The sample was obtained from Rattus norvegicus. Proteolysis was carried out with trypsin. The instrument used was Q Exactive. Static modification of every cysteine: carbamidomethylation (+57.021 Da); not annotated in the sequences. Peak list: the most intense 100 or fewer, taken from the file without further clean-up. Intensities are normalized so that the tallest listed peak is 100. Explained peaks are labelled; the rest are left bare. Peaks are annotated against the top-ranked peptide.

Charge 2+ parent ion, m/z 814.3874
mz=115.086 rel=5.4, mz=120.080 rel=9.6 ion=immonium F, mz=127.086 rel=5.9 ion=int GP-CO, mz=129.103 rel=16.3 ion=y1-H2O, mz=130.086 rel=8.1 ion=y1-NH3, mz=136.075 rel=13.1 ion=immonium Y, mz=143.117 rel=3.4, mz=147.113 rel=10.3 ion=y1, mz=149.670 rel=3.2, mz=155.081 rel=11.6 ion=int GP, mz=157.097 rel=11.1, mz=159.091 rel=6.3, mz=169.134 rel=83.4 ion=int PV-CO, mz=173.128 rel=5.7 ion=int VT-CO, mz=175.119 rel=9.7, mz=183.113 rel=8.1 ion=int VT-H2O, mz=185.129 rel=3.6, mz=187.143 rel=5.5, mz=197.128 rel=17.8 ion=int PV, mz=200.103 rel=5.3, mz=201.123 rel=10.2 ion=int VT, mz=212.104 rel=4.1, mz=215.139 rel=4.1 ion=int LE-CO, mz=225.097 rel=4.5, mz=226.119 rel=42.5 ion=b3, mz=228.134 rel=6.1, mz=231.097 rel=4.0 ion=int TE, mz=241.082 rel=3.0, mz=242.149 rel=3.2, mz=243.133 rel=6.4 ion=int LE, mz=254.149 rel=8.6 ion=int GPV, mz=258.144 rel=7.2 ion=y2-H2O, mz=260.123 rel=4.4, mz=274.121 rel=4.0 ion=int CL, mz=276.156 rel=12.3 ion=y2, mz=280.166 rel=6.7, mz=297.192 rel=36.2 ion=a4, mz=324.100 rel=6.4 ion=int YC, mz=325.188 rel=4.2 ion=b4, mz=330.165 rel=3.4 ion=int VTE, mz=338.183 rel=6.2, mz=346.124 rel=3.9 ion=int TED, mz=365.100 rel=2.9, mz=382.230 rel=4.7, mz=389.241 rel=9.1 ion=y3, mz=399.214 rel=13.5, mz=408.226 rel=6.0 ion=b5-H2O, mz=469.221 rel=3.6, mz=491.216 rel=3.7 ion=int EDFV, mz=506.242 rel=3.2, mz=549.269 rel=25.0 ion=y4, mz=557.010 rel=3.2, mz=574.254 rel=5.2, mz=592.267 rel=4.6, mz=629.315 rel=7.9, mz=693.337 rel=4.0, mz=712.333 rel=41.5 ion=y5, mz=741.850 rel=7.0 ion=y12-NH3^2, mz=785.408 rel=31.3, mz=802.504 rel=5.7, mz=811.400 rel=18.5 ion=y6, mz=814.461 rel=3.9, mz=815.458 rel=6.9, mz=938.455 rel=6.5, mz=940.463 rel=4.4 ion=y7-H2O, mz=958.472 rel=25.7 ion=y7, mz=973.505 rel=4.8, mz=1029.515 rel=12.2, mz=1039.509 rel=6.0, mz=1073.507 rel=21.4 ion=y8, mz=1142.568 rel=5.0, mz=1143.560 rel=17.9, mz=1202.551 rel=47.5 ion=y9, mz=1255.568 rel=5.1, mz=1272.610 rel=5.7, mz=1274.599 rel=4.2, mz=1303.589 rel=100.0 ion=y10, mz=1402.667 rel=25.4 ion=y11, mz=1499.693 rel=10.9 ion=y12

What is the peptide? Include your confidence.
1. AGPVTEDFVYCLEK, probability 99%

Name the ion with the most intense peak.
m/z: 1303.589 | Ion: y10 | Description: the last 10 residues (TEDFVYCLEK), charge 1+